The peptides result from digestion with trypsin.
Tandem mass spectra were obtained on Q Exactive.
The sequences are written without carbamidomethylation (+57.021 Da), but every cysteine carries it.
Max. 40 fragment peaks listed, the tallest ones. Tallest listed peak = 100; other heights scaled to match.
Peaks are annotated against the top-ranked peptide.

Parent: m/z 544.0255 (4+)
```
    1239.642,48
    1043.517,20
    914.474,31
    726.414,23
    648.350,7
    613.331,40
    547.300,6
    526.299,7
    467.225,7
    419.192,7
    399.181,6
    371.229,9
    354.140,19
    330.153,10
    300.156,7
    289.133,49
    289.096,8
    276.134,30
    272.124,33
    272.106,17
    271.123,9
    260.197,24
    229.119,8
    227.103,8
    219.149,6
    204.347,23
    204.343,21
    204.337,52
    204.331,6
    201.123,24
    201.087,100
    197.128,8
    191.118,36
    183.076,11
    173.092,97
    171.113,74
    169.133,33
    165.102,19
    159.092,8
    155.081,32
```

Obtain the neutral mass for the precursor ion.
In daltons, 2172.073, from (m/z − 1.00728) × 4.

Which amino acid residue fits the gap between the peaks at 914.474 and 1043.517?
The distance between the peaks is 129.043, which fits the residue mass of glutamate (E), 129.043.

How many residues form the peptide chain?
19 residues in total.

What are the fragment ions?
260.20 -> y2 +LK; 526.30 -> y4 +HE; 613.33 -> y5 +S; 726.41 -> y6 +L; 914.47 -> y8 +GM; 1043.52 -> y9 +E; 1239.64 -> y11 +PV; 171.11 -> b2 +VA; 300.16 -> b3 +E; 371.23 -> y3-18; 272.12 -> AEA internal; 354.14 -> SHE internal; 419.19 -> AEAF internal; 467.23 -> LSHE internal

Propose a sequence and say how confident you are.
VAEAFQCKPVEGMLSHELK
Assignment confidence: near certain, 99%

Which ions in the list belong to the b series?
b2 and b3.

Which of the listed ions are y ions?
y2, y4, y5, y6, y8, y9 and y11.

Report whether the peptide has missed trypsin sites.
Zero.